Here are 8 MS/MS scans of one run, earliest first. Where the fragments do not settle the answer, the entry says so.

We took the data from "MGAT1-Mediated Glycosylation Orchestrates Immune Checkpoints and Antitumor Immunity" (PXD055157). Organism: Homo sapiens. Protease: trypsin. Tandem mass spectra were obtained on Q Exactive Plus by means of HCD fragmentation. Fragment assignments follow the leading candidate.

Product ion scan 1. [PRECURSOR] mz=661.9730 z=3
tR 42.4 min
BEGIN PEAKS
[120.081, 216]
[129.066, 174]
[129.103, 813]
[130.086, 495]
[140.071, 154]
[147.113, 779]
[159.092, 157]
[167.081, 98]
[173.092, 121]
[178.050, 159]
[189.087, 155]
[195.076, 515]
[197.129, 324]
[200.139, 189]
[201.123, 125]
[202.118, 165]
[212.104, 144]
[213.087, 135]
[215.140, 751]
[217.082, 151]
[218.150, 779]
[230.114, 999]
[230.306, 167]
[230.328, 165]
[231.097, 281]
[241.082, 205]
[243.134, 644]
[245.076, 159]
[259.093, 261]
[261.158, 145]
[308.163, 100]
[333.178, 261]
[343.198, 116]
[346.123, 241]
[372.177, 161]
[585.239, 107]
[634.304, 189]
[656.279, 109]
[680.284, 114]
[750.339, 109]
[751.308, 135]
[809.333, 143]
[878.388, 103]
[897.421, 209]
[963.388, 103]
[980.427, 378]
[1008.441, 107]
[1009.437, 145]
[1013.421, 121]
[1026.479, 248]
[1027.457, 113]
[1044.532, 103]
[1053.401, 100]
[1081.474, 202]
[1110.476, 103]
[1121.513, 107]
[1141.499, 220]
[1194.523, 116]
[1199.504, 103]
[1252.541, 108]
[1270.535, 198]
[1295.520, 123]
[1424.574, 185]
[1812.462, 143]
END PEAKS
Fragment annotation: 147.113 y1 +K | 218.150 y2 +A | 333.178 y3 +D | 585.239 y5 +TE(+21.98) | 656.279 y6 +A | 897.421 y8 +LQ | 1026.479 y9 +E | 1141.499 y10 +D | 1270.535 y11 +E | 230.114 b2 +TQ | 343.198 b3 +L | 129.103 y1-H2O | 130.086 y1-NH3 | 200.139 y2-H2O | 201.123 y2-NH3 | 1009.437 y9-NH3 | 1252.541 y11-H2O | 212.104 b2-H2O | 213.087 b2-NH3 | 202.118 a2 | 372.177 LEE internal
Plausible peptides:
#1 TQLEELEDELQATEDAK plus a sodium ion in place of a proton (+21.982 Da), site not determined: strong

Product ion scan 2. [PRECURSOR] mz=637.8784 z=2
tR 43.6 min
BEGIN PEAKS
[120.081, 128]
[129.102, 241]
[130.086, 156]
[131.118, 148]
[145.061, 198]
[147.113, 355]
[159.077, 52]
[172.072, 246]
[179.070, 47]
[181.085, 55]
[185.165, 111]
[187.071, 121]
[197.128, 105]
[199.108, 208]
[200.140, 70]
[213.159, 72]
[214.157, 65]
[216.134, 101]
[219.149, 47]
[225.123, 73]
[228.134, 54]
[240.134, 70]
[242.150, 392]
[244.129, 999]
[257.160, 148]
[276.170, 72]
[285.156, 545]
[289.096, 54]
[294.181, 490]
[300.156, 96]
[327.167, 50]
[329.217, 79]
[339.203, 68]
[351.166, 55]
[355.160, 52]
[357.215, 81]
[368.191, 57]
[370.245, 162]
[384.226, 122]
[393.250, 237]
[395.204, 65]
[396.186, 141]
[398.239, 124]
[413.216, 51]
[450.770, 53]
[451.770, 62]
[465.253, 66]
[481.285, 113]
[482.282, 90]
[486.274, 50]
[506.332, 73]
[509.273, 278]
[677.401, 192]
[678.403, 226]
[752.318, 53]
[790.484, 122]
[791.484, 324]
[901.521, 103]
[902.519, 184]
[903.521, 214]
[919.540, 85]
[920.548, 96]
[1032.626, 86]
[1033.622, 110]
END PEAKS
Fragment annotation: 147.113 y1 +K | 294.181 y2 +F | 393.250 y3 +V | 506.332 y4 +I | 677.401 y6 +GN | 339.203 y6++ | 790.484 y7 +L | 145.061 b2 +SG | 244.129 b3 +V | 357.215 b4 +L | 129.102 y1-H2O | 130.086 y1-NH3 | 276.170 y2-H2O | 901.521 y8-NH3 | 216.134 a3 | 329.217 a4 | 285.156 LGN internal | 384.226 GNIV internal | 398.239 GVLQ internal | 413.216 QLGN internal | 120.081 imm F
Plausible peptides:
#1 SGVLQLGNIVFK: very strong
Chemical formula: C59H99N15O16; Calculated monoisotopic mass: 1273.7394 Da; Matched intensity: 48%; Order not shown by the fragments: S1-G2, G7-N8

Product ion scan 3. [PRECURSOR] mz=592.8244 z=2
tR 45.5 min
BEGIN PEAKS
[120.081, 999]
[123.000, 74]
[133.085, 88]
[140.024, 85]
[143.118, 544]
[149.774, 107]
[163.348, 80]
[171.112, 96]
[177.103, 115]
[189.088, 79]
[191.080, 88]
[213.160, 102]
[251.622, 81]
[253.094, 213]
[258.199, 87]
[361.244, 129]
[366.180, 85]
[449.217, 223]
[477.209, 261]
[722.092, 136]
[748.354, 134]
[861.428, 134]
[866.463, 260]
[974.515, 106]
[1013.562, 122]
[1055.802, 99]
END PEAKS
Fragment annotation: 861.428 y8 | 974.515 y9 +I | 866.463 b8
Plausible peptides:
#1 LPIQAQSQGSR: moderate

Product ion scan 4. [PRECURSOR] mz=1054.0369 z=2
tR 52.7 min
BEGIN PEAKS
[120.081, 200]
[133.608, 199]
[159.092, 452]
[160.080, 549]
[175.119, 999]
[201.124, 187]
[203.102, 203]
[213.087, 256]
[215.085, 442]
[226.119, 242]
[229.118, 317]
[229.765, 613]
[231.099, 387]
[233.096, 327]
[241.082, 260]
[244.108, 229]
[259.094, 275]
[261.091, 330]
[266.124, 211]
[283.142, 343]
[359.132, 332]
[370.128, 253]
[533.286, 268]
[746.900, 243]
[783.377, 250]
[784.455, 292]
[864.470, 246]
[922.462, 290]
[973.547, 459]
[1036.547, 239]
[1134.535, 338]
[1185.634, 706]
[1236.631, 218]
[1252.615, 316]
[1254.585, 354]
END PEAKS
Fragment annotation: 175.119 y1 +R | 533.286 y4 +TAW | 973.547 y8 | 1185.634 y10 +PD | 784.455 y13++ +LLR | 922.462 b7 | 1134.535 b9 +PD | 159.092 imm W
Plausible peptides:
#1 TC(+57.02)YDLLRPDVVLETAWR: strong
Chemical formula: C94H147N25O28S; Calculated monoisotopic mass: 2106.0568 Da; Matched intensity: 32%; Order not shown by the fragments: T1-D4, L5-R7, P8-D9, V10-E13, T14-W16

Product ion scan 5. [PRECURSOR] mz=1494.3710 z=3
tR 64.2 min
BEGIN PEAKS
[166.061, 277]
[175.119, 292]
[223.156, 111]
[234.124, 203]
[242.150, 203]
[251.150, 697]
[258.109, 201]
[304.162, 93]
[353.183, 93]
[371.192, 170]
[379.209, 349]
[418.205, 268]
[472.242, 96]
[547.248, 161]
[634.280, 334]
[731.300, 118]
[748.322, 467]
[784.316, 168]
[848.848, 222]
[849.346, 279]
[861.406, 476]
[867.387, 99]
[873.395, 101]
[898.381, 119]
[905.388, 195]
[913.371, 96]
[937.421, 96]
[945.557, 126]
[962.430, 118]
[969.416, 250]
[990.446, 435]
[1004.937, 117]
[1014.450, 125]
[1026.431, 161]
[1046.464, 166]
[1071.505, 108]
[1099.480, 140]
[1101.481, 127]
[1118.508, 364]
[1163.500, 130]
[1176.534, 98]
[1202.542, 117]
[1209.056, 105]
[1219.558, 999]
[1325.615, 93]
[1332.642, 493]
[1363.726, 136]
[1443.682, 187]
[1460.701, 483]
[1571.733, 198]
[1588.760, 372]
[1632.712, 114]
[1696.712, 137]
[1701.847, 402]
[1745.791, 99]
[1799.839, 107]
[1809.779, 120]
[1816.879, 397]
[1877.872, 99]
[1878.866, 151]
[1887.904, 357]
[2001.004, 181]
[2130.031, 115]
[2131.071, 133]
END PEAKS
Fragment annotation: 175.119 y1 +R | 304.162 y2 +E | 418.205 y3 +N | 547.248 y4 +E | 634.280 y5 +S | 748.322 y6 +N | 861.406 y7 +L | 990.446 y8 +E | 1118.508 y9 +Q | 1219.558 y10 +T | 1332.642 y11 +I | 1460.701 y12 +Q | 1588.760 y13 +Q | 1701.847 y14 +L | 1816.879 y15 +D | 1887.904 y16 +A | 2001.004 y17 +L | 2130.031 y18 +E | 251.150 b2 +IH | 379.209 b3 +Q | 898.381 b7 | 1026.431 b8 +Q | 1163.500 b9 +H | 848.848 b14++ | 1809.779 b15 +L | 905.388 b15++ | 969.416 b16++ +Q | 1004.937 b17++ +A | 731.300 y6-NH3 | 1101.481 y9-NH3 | 1443.682 y12-NH3 | 1571.733 y13-NH3 | 1799.839 y15-NH3 | 962.430 b8-CH4SO | 1046.464 b18-H2O++ | 223.156 a2 | 242.150 LQ internal | 258.109 QE internal | 353.183 ELQ-H2O internal | 371.192 ELQ internal | 472.242 TLQE internal | 849.346 b14++ isotope
Plausible peptides:
#1 IHQM(+15.99)EENQHSTSEELQATLQELADLQQITQELNSENER with an M+1 precursor: strong
Chemical formula: C183H295N55O74S; Calculated monoisotopic mass: 4479.0732 Da; Matched intensity: 80%; Order not shown by the fragments: I1-H2, M4-N7, S10-E14, T18-Q20

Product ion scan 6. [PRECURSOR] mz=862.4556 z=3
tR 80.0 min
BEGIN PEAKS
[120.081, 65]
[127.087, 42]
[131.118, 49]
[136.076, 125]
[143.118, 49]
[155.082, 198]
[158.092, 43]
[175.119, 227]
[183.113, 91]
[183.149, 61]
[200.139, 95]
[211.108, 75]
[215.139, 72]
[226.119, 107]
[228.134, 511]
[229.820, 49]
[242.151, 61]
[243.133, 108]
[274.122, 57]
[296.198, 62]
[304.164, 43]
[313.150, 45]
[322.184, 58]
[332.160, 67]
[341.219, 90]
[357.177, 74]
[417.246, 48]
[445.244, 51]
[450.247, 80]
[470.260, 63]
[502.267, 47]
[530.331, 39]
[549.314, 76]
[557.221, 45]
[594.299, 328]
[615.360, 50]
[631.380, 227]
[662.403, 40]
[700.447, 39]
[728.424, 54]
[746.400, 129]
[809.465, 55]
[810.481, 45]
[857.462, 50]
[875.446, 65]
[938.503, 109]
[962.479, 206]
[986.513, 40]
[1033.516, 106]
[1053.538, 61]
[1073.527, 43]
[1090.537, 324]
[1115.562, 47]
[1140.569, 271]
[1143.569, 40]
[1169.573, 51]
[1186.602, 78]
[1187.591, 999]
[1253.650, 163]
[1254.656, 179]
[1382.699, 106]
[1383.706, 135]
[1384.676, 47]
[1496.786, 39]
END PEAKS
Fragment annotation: 175.119 y1 +R | 304.164 y2 +E | 417.246 y3 +L | 530.331 y4 +L | 631.380 y5 +T | 746.400 y6 +D | 875.446 y7 +E | 962.479 y8 +S | 1033.516 y9 +A | 1090.537 y10 +G | 1187.591 y11 +P | 594.299 y11++ | 502.267 b4 | 986.513 b8 | 1115.562 b9 +E | 1186.602 b10 +A | 158.092 y1-NH3 | 1169.573 y11-H2O | 143.118 a2 | 127.087 PG-CO internal | 155.082 PG internal | 215.139 TL internal | 226.119 PGA internal | 243.133 LE internal | 313.150 PGAS internal | 332.160 LW(+31.99) internal | 445.244 LLW(+31.99) internal | 557.221 PGASED internal
Plausible peptides:
#1 GLLW(+31.99)LLEEEALVPGASEDTLLER: strong
Chemical formula: C115H185N27O40; Calculated monoisotopic mass: 2584.3272 Da; Matched intensity: 54%; Order not shown by the fragments: G1-W4, L5-E8, L11-V12

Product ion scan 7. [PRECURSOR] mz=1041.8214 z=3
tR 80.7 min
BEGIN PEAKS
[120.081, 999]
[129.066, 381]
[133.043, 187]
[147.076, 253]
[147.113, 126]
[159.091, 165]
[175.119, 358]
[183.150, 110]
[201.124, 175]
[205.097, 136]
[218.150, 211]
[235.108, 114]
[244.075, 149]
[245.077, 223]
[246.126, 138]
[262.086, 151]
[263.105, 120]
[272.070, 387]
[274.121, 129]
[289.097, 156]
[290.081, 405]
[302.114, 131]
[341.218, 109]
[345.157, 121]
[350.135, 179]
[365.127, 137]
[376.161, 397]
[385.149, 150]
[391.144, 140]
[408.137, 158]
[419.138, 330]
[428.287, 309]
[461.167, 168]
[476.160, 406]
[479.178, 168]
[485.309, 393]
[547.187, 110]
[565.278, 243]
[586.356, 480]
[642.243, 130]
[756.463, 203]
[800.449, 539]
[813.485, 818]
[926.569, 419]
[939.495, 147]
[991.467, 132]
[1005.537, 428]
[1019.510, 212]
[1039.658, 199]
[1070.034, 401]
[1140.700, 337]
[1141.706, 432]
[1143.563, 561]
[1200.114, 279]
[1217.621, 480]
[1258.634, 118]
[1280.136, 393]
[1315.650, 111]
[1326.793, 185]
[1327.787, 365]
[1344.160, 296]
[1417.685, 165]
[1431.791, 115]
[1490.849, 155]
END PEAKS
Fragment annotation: 175.119 y1 +R | 565.278 y4 +TAW(+31.99) | 1005.537 y8 | 1217.621 y10 +PD | 800.449 y13++ +LLR | 939.495 y15++ +YD | 1019.510 y16++ +C(+57.02) | 1070.034 y17++ +T | 1143.563 y18++ +F | 1200.114 y19++ +L | 1280.136 y20++ +C(+57.02) | 1315.650 y21++ +A | 1344.160 y22++ +G | 1417.685 y23++ +F | 290.081 b2 +EC(+57.02) | 376.161 y2-NH3 | 272.070 b2-H2O | 419.138 b3-H2O | 476.160 b4-H2O | 262.086 a2 | 129.066 GA internal | 205.097 FG internal | 246.126 C(+57.02)L-CO internal | 274.121 C(+57.02)L internal | 289.097 GAC(+57.02) internal | 365.127 C(+57.02)FG internal | 120.081 imm F | 133.043 imm C(cam) | 159.091 imm W
Plausible peptides:
#1 EC(+57.02)FGAC(+57.02)LFTC(+57.02)YDLLRPDVVLETAW(+31.99)R: strong
Chemical formula: C138H207N35O42S3; Calculated monoisotopic mass: 3122.4300 Da; Matched intensity: 54%; Order not shown by the fragments: E1-C2, Y11-D12, L13-R15, P16-D17, V18-E21, T22-W24

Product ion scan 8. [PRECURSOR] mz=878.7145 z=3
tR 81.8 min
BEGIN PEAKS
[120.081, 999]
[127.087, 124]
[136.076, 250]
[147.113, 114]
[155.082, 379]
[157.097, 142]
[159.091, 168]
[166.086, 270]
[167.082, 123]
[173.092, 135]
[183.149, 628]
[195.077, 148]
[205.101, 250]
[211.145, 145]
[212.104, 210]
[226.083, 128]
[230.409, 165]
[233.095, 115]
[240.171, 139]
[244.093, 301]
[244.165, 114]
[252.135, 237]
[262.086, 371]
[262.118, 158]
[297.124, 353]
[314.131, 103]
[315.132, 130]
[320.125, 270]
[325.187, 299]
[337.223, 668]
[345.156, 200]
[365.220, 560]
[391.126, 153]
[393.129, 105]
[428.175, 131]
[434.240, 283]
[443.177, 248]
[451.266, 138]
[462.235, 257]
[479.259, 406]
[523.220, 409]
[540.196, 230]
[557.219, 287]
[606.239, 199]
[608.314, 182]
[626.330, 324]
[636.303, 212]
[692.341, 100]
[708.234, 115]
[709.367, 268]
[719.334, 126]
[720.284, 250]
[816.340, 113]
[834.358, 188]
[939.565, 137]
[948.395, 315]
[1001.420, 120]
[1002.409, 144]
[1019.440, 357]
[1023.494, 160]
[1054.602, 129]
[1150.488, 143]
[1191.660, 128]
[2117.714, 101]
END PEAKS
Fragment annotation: 166.086 y1 +F | 297.124 y2 +M | 1023.494 y9 | 212.104 b2 +NP | 428.175 b4 +TD | 557.219 b5 +E | 720.284 b6 +Y | 948.395 b8 +LD | 1019.440 b9 +A | 1150.488 b10 +M | 195.077 b2-NH3 | 540.196 b5-NH3 | 816.340 b7-NH3 | 1001.420 b9-H2O | 1002.409 b9-NH3 | 252.135 PGP internal | 315.132 NEA internal | 325.187 PIN internal | 365.220 PGPI internal | 391.126 M(+15.99)NE internal | 393.129 MM(+15.99)N internal | 443.177 PTDE internal | 479.259 PGPIN internal | 606.239 PTDEY internal | 626.330 PGPINF internal | 120.081 imm F | 136.076 imm Y
Plausible peptides:
#1 NPTDEYLDAMM(+15.99)NEAPGPINFTMF: strong
#2 NPTDEYLDAM(+15.99)MNEAPGPINFTMF: very weak
Chemical formula: C115H168N26O39S3; Calculated monoisotopic mass: 2633.1124 Da; Matched intensity: 48%; Order not shown by the fragments: N1-P2, T3-D4, L7-D8, M11-A14, P15-T21